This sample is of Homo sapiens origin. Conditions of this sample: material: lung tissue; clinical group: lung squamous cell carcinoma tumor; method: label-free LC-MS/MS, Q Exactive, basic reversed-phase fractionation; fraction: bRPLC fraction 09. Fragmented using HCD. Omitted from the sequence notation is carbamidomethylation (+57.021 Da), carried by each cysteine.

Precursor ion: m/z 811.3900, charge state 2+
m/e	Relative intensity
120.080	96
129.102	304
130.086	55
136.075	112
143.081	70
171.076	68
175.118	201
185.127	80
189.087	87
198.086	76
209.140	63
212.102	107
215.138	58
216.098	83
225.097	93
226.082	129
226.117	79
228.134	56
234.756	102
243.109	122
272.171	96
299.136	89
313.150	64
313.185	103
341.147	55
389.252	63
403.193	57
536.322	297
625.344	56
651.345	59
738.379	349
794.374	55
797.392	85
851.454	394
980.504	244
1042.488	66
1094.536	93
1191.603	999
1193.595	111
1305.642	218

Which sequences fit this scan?
TSQNPNELSDFTLR
Assignment confidence: very likely

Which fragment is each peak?
m/z 120.080: imm(F)
m/z 171.076: b2-H2O
m/z 175.118: y1
m/z 189.087: b2
m/z 198.086: int SQ-H2O
m/z 212.102: int NP
m/z 215.138: int TL
m/z 216.098: int SQ
m/z 243.109: int QN
m/z 299.136: b3-H2O
m/z 341.147: int PNE
m/z 389.252: y3
m/z 536.322: y4
m/z 651.345: y5
m/z 738.379: y6
m/z 851.454: y7
m/z 980.504: y8
m/z 1094.536: y9
m/z 1191.603: y10
m/z 1305.642: y11

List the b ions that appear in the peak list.
b2.